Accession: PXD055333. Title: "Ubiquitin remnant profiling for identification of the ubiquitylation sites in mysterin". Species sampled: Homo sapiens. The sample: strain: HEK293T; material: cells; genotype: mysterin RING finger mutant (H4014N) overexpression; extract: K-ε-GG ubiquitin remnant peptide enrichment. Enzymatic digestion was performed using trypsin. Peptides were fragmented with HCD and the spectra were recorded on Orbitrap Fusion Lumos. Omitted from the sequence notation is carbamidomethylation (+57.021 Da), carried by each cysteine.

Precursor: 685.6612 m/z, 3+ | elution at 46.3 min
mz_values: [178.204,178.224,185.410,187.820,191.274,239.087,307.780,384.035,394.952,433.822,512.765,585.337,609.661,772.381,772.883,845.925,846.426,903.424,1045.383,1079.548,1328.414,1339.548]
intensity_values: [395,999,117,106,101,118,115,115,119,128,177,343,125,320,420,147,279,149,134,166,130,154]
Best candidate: YSNFYNK(gg)SQSHPALER (confidence 90%)
PTMs: a diglycine remnant of ubiquitin on K7
Chemical formula: C90H131N27O29
Error: +0.6 ppm
Protein match: Cullin-7 (CUL7, Q14999)
Assignments: y9++ (512.765), y5+ (585.337), y12++ (772.381), y12++ M+1 (772.883), y13++ (845.925), y13++ M+1 (846.426)